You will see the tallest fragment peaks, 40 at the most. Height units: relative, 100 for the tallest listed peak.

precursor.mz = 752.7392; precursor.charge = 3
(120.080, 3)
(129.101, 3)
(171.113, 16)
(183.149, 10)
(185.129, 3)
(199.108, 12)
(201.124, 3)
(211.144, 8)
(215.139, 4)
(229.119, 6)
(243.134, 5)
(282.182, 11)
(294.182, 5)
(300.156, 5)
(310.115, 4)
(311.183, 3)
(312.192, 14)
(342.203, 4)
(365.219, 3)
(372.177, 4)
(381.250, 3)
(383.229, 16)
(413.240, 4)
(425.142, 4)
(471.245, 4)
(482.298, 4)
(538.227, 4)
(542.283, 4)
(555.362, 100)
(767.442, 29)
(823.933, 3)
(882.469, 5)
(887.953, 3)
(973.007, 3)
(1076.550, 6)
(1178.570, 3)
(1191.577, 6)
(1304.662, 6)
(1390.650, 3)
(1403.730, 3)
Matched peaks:
555.362: y5
767.442: y7 +PD
882.469: y8 +D
1076.550: y10 +GH
1191.577: y11 +D
1304.662: y12 +L
1403.730: y13 +V
887.953: y16^2+ +ELE
973.007: y18^2+ +AV
199.108: b2 +TP
312.192: b3 +L
383.229: b4 +A
482.298: b5 +V
294.182: b3-H2O
365.219: b4-H2O
171.113: a2
183.149: internal PL-CO
185.129: internal LA
201.124: internal VE-CO
211.144: internal PL
215.139: internal EL-CO
229.119: internal VE
243.134: internal EL
282.182: internal PLA
300.156: internal AVE
310.115: internal DGH
311.183: internal PGR
342.203: internal VEL
372.177: internal ELE
381.250: internal PLAV
413.240: internal LAVE
425.142: internal DGHD
471.245: internal VELE
Ranking:
  TPLAVELEVLDGHDPDPGRLL | 99%
Modifications: none; Formula: C100H162N26O33; Calculated mass: 2255.1798 Da; Matched intensity: 93%; Residues the ladder does not order: T1-P2, E6-E8, G12-H13, P15-D16, P17-L21

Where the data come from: Organism of origin: Homo sapiens. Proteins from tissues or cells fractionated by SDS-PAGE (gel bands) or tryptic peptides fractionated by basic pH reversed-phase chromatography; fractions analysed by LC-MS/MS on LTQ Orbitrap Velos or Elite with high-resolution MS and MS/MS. The sample: clinical group: histologically normal; time: fetal; material: liver; extract: basic reversed-phase peptide fractionation; method: basic reversed-phase fractionation, LTQ Orbitrap Elite; fraction: 14. Fragmentation method: HCD.